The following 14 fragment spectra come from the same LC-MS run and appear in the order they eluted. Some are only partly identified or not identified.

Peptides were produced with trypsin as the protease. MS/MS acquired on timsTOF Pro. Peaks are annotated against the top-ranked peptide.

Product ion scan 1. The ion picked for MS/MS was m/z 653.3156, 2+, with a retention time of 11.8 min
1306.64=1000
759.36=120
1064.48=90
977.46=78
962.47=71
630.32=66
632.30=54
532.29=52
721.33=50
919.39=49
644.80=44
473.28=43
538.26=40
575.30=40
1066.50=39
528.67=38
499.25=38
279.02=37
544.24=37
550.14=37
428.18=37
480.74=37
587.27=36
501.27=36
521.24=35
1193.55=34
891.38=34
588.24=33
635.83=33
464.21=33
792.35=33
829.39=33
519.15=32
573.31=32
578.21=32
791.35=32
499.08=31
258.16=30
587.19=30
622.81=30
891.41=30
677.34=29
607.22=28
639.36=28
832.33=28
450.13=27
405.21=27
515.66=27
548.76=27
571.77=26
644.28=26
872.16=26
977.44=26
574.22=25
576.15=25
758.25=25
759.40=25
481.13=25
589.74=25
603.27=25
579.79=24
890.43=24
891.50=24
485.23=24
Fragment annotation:
1064.48  y9
977.46  y8
644.80  prec-NH3 2+
791.35  y6
405.21  y3
890.43  y7
Likeliest peptide: LQSSVEQEETR [medium]

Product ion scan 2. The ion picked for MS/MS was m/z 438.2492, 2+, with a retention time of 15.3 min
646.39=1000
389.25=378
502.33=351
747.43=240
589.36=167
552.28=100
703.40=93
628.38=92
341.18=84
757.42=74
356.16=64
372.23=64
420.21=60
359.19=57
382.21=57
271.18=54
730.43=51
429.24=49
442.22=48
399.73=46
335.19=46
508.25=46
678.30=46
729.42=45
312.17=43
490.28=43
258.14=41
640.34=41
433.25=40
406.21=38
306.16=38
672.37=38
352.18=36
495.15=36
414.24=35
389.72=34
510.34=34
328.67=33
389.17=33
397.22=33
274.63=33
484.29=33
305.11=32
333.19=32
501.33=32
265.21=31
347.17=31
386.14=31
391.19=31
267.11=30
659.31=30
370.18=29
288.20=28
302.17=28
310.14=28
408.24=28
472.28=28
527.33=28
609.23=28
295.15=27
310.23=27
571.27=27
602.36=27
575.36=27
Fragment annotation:
646.39  y6
389.25  y3
502.33  y4
747.43  y7
589.36  y5
628.38  y6-H2O
356.16  b4-H2O
359.19  internal TGSL
271.18  y2-NH3
429.24  prec-H2O 2+
729.42  y7-H2O
258.14  internal GSL
288.20  y2
302.17  internal SLT
571.27  b6-NH3
Likeliest peptide: QTGSLTIR [fairly high]

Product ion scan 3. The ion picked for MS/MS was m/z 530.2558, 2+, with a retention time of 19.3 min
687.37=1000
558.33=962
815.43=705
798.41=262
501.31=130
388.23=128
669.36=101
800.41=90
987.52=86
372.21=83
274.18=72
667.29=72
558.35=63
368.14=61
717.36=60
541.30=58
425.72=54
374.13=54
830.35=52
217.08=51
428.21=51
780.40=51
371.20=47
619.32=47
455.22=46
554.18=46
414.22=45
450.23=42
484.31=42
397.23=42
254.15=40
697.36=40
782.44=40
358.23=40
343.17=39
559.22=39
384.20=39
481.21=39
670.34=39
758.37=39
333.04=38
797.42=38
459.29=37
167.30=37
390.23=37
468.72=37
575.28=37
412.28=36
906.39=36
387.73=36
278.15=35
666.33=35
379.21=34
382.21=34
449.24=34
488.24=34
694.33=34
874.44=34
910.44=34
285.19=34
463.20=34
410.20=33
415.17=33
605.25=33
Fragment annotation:
687.37  y6
558.33  y5
815.43  y7
798.41  y7-NH3
501.31  y4
388.23  y3
669.36  y6-H2O
274.18  y2
541.30  y5-NH3
217.08  a2
428.21  internal QEGL
371.20  y3-NH3
670.34  y6-NH3
797.42  y7-H2O
Likeliest peptide: DEQEGLNVR [high]

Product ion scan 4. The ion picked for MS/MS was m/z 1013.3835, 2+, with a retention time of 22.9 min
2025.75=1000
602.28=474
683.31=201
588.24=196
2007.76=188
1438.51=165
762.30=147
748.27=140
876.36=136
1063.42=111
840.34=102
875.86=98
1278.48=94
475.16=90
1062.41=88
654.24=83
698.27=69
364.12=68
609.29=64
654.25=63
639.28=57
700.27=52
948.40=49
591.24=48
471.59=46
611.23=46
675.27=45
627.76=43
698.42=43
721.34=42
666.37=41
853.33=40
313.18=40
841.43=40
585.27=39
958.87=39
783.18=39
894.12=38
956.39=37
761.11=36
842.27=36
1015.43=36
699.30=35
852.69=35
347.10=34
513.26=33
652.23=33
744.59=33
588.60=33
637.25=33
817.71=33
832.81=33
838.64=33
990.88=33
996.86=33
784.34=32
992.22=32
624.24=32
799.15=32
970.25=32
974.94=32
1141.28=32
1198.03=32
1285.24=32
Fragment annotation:
762.30  b7
1063.42  b9-NH3 isotope
1062.41  b9-NH3
948.40  b8
652.23  y10-H2O 2+
Likeliest peptide: EEQNGFGWMDAC(cam)C(cam)HER [very low]

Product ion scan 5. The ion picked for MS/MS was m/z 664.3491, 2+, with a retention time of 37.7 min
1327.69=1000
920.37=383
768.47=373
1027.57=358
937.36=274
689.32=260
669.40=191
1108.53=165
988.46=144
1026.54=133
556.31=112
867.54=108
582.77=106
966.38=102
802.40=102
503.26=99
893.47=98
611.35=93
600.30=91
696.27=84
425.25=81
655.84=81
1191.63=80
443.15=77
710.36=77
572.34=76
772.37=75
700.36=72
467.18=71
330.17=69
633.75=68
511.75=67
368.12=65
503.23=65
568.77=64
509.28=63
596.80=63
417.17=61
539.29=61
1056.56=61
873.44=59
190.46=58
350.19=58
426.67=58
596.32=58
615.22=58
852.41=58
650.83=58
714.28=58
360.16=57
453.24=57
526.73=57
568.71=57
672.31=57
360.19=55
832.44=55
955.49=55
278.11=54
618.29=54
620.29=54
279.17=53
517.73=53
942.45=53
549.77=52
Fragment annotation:
1327.69  prec
768.47  y7
1027.57  y9
669.40  y6
556.31  y5
867.54  y8
425.25  y4-NH3
655.84  prec-NH3 2+
443.15  b3-H2O
772.37  b6
568.77  b10-NH3 2+
539.29  y5-NH3
Likeliest peptide: HYC(cam)VVLNPVAR [medium] / HYC(cam)VVINPVAR [very low]
I/L variants: identical fragment masses.

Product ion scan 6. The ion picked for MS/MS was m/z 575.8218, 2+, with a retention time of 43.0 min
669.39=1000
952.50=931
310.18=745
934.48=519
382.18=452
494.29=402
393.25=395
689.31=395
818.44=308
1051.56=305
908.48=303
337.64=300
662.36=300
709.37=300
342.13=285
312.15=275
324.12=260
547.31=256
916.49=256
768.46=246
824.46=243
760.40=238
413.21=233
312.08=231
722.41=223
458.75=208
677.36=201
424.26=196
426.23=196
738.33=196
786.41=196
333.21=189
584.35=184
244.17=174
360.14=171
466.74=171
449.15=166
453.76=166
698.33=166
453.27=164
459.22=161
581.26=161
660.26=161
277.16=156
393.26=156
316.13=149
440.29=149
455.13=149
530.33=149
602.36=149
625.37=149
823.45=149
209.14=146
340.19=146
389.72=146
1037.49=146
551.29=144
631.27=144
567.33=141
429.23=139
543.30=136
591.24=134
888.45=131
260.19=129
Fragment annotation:
952.50  y8
310.18  b3-H2O
934.48  y8-H2O
494.29  y4
393.25  y3
1051.56  y9
342.13  internal ETE-H2O
722.41  y6
360.14  internal ETE
823.45  y7
429.23  b4
Likeliest peptide: VVETEVTFVK [fairly high]

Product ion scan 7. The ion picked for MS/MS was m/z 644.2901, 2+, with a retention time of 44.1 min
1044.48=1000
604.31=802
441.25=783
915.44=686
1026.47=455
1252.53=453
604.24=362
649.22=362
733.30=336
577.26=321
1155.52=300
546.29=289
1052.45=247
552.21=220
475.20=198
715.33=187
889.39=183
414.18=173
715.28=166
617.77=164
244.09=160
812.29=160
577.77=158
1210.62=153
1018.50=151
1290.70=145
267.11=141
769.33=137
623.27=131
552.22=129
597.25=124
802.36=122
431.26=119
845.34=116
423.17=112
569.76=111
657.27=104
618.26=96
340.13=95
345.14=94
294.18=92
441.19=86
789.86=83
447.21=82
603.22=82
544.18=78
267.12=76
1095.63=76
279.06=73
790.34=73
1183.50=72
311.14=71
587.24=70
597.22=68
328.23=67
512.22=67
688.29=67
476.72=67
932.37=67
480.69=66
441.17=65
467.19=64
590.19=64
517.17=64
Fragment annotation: none made
Likeliest peptide: none found

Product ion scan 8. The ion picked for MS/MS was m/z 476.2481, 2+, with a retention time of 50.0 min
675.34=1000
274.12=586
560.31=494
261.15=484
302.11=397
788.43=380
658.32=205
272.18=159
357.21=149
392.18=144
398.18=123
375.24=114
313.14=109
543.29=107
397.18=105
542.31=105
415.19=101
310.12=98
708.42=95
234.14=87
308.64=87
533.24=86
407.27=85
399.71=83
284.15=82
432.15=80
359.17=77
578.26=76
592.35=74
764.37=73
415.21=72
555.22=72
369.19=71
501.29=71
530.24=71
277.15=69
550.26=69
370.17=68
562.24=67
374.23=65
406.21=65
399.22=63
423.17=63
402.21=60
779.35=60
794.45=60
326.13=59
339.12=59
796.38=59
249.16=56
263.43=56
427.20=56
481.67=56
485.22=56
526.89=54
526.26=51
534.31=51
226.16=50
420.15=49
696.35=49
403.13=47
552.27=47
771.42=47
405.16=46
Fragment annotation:
675.34  y5
274.12  internal DW-CO
560.31  y4
261.15  y2
302.11  internal DW
788.43  y6
357.21  y3-NH3
392.18  b3
543.29  y4-NH3
415.19  internal LDW
578.26  b4
277.15  b2
550.26  a4
374.23  y3
249.16  a2
Likeliest peptide: YLDWINK [medium]

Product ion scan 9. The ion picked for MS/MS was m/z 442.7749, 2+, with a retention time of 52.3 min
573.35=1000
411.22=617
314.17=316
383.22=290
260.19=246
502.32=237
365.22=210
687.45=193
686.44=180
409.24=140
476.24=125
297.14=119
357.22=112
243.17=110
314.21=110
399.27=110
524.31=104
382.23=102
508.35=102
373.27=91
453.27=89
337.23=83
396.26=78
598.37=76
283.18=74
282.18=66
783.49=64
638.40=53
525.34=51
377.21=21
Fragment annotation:
573.35  y5
411.22  internal PLAE
314.17  internal LAE
383.22  b4
260.19  y2
502.32  y4
365.22  b4-H2O
686.44  y6
243.17  y2-NH3
524.31  internal PLAEI
373.27  y3
282.18  internal PLA
783.49  y7
Likeliest peptide: TPLAEILK [high]

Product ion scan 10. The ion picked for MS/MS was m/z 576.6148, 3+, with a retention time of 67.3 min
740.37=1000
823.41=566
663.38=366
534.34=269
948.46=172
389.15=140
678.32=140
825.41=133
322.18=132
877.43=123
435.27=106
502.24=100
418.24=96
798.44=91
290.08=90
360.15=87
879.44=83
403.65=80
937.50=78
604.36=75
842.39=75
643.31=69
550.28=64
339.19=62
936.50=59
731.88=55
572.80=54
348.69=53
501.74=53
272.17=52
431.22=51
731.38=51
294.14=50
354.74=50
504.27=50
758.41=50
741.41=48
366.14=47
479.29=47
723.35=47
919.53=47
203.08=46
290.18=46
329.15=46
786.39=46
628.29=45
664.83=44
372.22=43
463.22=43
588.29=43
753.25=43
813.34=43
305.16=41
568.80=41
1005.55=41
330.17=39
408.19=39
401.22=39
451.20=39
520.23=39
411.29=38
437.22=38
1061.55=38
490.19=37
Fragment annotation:
740.37  y6
948.46  y8
678.32  y11 2+
877.43  y7
502.24  b5-H2O
643.31  y5
723.35  y6-NH3
463.22  y4-NH3
408.19  internal FM(ox)L
1061.55  y9
Likeliest peptide: MAVAFM(ox)LAHPYGFTR [fairly high]
Probable co-eluting peptide: TDLC(cam)EVIFR [z=2] - y3 435.27, b4 490.19, y4 534.34, y6 823.41

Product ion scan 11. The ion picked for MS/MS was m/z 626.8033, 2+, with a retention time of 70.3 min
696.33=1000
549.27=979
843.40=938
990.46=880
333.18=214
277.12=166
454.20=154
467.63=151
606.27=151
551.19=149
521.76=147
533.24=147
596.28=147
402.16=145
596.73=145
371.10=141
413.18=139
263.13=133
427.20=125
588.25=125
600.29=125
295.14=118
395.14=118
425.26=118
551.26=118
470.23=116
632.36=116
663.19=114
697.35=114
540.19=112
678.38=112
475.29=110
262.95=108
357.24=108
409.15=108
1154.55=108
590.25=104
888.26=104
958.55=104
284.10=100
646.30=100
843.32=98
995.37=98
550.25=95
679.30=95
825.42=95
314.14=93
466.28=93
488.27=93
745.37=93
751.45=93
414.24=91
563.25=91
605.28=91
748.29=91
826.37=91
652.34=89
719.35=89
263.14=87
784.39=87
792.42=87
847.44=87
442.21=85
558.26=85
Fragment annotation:
696.33  y6
549.27  y5
843.40  y7
990.46  y8
333.18  y3
679.30  y6-NH3
605.28  internal YFFF
826.37  y7-NH3
263.14  b2
442.21  internal FFF
Likeliest peptide: VYFFFSETGR [fairly high]

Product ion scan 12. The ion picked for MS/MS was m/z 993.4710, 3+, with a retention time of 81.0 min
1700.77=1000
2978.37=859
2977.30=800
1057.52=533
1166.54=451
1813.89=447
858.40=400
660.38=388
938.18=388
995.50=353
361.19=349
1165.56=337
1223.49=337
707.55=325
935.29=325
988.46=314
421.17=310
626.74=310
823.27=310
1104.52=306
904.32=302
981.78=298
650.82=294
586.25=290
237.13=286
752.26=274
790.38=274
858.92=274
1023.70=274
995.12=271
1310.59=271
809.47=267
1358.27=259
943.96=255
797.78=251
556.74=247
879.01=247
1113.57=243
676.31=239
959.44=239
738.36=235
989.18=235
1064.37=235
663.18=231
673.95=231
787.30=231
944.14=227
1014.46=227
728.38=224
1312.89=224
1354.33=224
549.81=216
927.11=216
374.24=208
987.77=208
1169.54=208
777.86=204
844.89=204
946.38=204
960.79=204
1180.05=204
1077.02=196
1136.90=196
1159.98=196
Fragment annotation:
1700.77  b15
1057.52  b19 2+
1813.89  b16
1165.56  y10
421.17  b4
738.36  y13-H2O 2+
374.24  y3
777.86  b14-H2O 2+
Likeliest peptide: ADYASYDKPVIFDSQLSNVDNDFNLK [very low]

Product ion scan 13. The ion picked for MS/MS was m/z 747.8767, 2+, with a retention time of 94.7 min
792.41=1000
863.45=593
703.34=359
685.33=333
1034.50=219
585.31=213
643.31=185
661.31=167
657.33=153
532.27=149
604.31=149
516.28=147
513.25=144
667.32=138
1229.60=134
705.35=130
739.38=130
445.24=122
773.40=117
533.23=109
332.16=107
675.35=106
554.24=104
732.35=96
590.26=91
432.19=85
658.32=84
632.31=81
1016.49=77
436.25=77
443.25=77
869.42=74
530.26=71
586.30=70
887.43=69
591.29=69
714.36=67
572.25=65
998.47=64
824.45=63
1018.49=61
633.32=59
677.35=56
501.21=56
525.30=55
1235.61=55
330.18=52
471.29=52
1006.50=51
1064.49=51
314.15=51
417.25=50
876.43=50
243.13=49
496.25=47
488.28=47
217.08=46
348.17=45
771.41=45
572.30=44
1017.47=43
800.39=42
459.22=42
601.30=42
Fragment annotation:
792.41  y7
863.45  y8
703.34  b7
685.33  b7-H2O
1034.50  b10
445.24  internal PSFL
332.16  internal PSF
675.35  a7
432.19  b4
632.31  b6
1016.49  b10-H2O
443.25  y4-H2O
869.42  b9-H2O
887.43  b9
677.35  y6-H2O
501.21  b5-H2O
1006.50  a10
314.15  internal PSF-H2O
243.13  y2-H2O
217.08  internal SE
800.39  b8
Likeliest peptide: GLTC(cam)SLAPSFLSEI [fairly high]

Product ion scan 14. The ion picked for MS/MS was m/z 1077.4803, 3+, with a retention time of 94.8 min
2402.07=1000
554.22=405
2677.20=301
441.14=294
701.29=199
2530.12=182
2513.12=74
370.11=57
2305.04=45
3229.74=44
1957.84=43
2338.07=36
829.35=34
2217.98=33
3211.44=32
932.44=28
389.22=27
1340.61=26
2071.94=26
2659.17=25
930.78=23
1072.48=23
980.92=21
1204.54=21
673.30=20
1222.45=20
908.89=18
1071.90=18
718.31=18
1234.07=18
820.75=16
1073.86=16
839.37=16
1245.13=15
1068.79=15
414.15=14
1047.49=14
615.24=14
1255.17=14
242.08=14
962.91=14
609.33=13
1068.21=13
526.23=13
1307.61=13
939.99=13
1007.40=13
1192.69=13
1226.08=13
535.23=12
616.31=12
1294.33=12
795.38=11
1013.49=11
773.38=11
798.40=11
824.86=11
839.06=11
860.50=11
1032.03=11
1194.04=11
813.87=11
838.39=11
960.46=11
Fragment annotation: none made
Likeliest peptide: no reliable match